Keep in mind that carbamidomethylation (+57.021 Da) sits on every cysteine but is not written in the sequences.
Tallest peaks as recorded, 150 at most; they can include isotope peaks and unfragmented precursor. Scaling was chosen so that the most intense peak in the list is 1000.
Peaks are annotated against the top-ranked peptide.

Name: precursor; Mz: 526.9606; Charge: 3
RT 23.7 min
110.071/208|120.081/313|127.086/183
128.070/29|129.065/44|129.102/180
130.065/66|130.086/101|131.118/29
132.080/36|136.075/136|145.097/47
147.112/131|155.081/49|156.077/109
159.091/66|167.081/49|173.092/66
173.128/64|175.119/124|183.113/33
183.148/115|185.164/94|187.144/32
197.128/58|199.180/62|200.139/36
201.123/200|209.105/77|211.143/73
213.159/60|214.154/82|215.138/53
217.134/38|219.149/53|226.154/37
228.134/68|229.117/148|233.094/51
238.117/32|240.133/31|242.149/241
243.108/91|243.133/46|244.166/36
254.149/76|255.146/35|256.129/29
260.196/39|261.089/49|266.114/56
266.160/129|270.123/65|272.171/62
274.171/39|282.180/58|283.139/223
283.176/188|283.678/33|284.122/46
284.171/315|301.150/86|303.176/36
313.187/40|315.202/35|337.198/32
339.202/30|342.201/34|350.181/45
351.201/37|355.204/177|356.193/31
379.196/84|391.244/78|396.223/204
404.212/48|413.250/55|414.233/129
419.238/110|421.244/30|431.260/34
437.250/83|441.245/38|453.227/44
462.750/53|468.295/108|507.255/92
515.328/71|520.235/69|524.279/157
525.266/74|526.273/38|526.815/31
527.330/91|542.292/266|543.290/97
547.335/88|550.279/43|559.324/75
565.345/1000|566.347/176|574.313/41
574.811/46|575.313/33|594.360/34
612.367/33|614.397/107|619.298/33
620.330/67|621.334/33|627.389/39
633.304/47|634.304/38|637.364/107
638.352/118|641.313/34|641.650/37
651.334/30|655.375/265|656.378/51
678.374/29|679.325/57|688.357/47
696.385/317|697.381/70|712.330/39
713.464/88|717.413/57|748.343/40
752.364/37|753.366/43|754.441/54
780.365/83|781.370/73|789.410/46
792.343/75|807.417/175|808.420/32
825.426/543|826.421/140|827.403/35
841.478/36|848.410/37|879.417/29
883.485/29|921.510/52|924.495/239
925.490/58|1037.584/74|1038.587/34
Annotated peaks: imm. H 110.07; y1-H2O 129.10; y1-NH3 130.09; y1 147.11; int PL-CO 183.15; int IV-CO 185.16; int VE-CO 201.12; int AH 209.11; int PL 211.14; int IV 213.16; int LQ-CO 214.15; int VE 229.12; int EM-CO 233.09; int LQ 242.15; int EM 261.09; y2-H2O 266.16; int PLA 282.18; b2-H2O 283.14; y5²⁺ 283.18; y5²⁺ M+1 283.68; b2-NH3 284.12; y2 284.17; b2 301.15; y3-H2O 337.20; int IVE 342.20; y3 355.20; b3-H2O 396.22; y7-H2O²⁺ 404.21; b3 414.23; int PLAH 419.24; y8²⁺ 462.75; y4 468.30; b4-H2O 524.28; b4-NH3 525.27; b4-NH3 M+1 526.27; b4 542.29; b4 M+1 543.29; y5 565.35; y5 M+1 566.35; y10-H2O²⁺ 574.31; y10-NH3²⁺ 574.81; y10-NH3²⁺ M+1 575.31; b5-H2O 637.36; b5-NH3 638.35; b5 655.38; b5 M+1 656.38; y6 696.39; b6 754.44; y7-H2O 807.42; y7-H2O M+1 808.42; y7 825.43; b7 883.49; y8 924.50; y9 1037.58; y9 M+1 1038.59
Best candidate: [+43.0058]-EKLQIVEMPLAHK (0.85)
PTMs: carbamylation on the N-terminus
Chemical formula: C70H119N19O20S
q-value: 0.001
Taxon: Canis lupus
Neutral mass: 1577.860 Da
Order taken from the database: E1-K2

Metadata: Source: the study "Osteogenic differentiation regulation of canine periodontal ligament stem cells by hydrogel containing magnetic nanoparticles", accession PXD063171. Sample from Canis lupus lupus. Conditions of this sample: material: periodontal ligament stem cells. The proteins underwent trypsin digestion. The instrument was Q Exactive.